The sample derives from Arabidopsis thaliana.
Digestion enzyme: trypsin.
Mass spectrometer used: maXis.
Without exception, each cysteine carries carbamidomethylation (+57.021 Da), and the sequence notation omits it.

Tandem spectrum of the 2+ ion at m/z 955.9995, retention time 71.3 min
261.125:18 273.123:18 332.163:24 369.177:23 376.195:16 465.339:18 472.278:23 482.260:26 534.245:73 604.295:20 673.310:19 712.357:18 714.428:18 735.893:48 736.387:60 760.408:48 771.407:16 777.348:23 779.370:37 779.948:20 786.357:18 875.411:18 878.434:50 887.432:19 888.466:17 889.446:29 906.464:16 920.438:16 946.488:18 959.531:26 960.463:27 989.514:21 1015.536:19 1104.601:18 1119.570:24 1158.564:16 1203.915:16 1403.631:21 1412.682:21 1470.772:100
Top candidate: M[Oxidation]IAFNTLVVTEMVADIK
Certainty: 0.90
Alternatives: nothing close
Precursor error: -2.5 ppm | Explained intensity: 11% | Backbone bonds with an ion: 4 of 16 | Measured neutral mass: 1909.984 Da | Residues the ladder does not order: M1-I2, F4-L7, V9-K17
Fragment matches:
889.45: b8-NH3
332.16: b3
1104.60: y10
261.13: b2
888.47: b8-H2O
906.46: b8